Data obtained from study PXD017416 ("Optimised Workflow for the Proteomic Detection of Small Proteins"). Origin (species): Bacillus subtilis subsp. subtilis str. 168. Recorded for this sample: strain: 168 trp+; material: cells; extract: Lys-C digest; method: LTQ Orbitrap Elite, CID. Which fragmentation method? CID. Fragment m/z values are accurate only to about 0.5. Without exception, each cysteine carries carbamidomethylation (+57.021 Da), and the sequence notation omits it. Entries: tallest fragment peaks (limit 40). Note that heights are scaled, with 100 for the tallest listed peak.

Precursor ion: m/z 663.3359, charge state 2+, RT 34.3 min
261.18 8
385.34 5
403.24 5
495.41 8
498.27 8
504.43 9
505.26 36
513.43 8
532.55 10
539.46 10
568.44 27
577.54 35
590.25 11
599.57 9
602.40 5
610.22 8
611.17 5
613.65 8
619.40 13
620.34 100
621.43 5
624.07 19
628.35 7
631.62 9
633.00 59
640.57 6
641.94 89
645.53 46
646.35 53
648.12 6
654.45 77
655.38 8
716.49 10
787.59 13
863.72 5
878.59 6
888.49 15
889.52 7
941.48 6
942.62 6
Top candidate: (carb)-EAGHTAAFIHTK, probability 65%
Neutral mass: 1324.657 Da
Explained peaks: 385.34 y3, 498.27 y4, 645.53 y5, 716.49 y6, 787.59 y7, 888.49 y8, 513.43 y9^2, 577.54 y11^2, 539.46 b5, 610.22 b6, 941.48 b9, 628.35 y5-NH3, 504.43 y9-H2O^2, 568.44 y11-H2O^2, 654.45 precursor-H2O^2, 889.52 y8 M+1